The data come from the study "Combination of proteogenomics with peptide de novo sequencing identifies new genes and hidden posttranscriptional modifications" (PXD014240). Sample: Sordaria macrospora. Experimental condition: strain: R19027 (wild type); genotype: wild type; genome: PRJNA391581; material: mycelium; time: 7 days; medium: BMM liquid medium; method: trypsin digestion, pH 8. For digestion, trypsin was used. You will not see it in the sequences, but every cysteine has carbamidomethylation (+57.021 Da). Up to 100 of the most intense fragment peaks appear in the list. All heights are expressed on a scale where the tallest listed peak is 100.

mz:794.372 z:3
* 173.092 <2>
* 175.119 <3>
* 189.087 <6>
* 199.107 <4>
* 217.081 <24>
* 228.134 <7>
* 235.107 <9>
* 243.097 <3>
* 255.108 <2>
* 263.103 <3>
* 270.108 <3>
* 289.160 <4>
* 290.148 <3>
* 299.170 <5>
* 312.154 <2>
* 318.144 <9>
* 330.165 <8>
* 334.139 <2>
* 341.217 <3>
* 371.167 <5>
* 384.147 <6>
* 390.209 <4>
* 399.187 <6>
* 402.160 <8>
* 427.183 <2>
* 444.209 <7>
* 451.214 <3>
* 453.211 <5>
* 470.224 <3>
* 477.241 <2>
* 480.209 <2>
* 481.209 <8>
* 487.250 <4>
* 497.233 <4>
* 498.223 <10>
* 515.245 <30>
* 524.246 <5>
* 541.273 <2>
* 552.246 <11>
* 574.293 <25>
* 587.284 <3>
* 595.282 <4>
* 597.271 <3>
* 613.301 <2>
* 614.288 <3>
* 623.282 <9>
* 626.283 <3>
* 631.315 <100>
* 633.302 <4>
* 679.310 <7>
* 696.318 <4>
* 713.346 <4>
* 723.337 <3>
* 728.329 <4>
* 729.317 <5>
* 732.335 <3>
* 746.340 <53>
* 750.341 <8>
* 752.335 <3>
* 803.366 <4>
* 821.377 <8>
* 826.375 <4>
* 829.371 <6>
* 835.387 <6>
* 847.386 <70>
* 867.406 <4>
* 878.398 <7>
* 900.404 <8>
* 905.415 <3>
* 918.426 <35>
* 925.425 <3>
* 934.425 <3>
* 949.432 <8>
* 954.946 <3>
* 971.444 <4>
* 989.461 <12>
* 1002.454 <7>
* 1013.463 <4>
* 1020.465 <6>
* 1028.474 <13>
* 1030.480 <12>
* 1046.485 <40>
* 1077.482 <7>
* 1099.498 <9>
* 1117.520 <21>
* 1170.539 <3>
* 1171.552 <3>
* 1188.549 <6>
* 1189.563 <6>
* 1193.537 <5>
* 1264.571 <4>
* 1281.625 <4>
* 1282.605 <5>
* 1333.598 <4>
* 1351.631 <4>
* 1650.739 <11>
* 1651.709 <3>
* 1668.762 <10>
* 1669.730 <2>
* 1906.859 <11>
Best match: SEINAPTPGYYAAGAATN(deam)GPSTNR [99%]
Theoretical neutral mass: 2380.0931 Da
Bonds covered: 19 of 23
Measured neutral mass: 2380.094 Da
Order not shown by the fragments: S1-E2, P6-T7, P8-Y10
Peak labels:
ion	m/z
y_1 +R	175.119
y_2 +N	289.160
y_3 +T	390.209
y_4 +S	477.241
y_5 +P	574.293
y_6 +G	631.315
y_7 +N(deam)	746.340
y_8 +T	847.386
y_9 +A	918.426
y_10 +A	989.461
y_11 +G	1046.485
y_12 +A	1117.520
y_13 +A	1188.549
y_14 +Y	1351.631
y_17 +PGY	1668.762
b_2 +SE	217.081
b_3 +I	330.165
b_4 +N	444.209
b_5 +A	515.245
b_7 +PT	713.346
b_10 +PGY	1030.480
b_11 +Y	1193.537
b_12 +A	1264.571
y_6-H2O	613.301
y_6-NH3	614.288
y_7-H2O	728.329
y_7-NH3	729.317
y_8-H2O	829.371
y_10-H2O	971.444
y_11-H2O	1028.474
y_13-H2O	1170.539
y_14-H2O	1333.598
y_17-H2O	1650.739
y_17-NH3²⁺	826.375
y_19-NH3²⁺	925.425
b_3-H2O	312.154
b_4-NH3	427.183
b_5-H2O	497.233
b_5-NH3	498.223
b_7-NH3	696.318
b_10-NH3	1013.463
a_2	189.087
a_5	487.250
int. AT	173.092
int. PT	199.107
int. IN	228.134
int. YA	235.107
int. N(deam)GP	270.108
int. INA	299.170
int. PGY	318.144
int. PGYY	481.209
int. PGYYA	552.246
int. PGYYAA	623.282
int. PTPGYY	679.310
y_13-H2O isotope	1171.552
y_13 isotope	1189.563